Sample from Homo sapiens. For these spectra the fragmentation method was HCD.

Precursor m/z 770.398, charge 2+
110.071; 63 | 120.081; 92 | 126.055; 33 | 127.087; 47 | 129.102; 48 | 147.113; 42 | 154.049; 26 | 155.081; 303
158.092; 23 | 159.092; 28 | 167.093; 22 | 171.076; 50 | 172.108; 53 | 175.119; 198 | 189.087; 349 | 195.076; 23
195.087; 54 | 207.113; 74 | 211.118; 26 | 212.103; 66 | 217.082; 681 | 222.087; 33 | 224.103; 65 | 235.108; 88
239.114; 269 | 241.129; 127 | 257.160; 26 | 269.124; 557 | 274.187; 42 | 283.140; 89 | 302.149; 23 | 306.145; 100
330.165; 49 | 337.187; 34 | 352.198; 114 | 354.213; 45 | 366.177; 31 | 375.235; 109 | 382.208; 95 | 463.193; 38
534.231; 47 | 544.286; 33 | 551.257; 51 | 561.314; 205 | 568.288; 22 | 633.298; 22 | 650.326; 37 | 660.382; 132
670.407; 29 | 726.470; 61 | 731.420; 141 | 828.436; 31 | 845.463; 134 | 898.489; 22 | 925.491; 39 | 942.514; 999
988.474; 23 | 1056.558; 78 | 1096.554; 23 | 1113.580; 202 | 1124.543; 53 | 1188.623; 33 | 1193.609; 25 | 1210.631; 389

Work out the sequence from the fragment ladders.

The uncharged mass of the precursor at m/z 770.398 (2+) is 1538.781 Da.

Stepping through the y ions from the C-terminus, beginning from water plus a proton (19.018):
y1 175.119: +156.101 = R
y2 274.187: +99.068 = V
y3 375.235: +101.048 = T
y4 561.314: +186.079 = W
y5 660.382: +99.068 = V
y6 731.420: +71.038 = A
y7 845.463: +114.043 = N
y8 942.514: +97.051 = P
y9 1056.558: +114.044 = N
y10 1113.580: +57.022 = G
y11 1210.631: +97.051 = P
Gap from the last y ion to MH+: 329.16 = a gap (residues unknown)

Beginning at a proton (1.007), read the b ions from the N-terminus:
b2 217.082: +216.075 = a gap consistent with D + T, or E + S
b3 330.165: +113.083 = L/I

Partial sequence: <216.075>LPGNPNAVWTVR. Leu and Ile weigh the same, so both are written L.

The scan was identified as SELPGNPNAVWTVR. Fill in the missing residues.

216.075 = SE (calculated 216.075)
Peptide mass: 1538.784 Da (calculated).

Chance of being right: 99%
Peak labels: 127.087 [internal PG-28]; 155.081 [internal PG]; 158.092 [y(1)-17]; 159.092 [W immonium]; 175.119 [y(1)]; 189.087 [a(2)]; 212.103 [internal NP]; 217.082 [b(2)]; 257.160 [y(2)-17]; 269.124 [internal PGN]; 274.187 [y(2)]; 283.140 [internal PNA]; 330.165 [b(3)]; 366.177 [internal PGNP]; 375.235 [y(3)]; 382.208 [internal LPGN]; 544.286 [y(4)-17]; 551.257 [internal PGNPNA]; 561.314 [y(4)]; 568.288 [internal PNAVW]; 660.382 [y(5)]; 731.420 [y(6)]; 828.436 [y(7)-17]; 845.463 [y(7)]; 925.491 [y(8)-17]; 942.514 [y(8)]; 1056.558 [y(9)]; 1096.554 [y(10)-17]; 1113.580 [y(10)]; 1193.609 [y(11)-17]; 1210.631 [y(11)]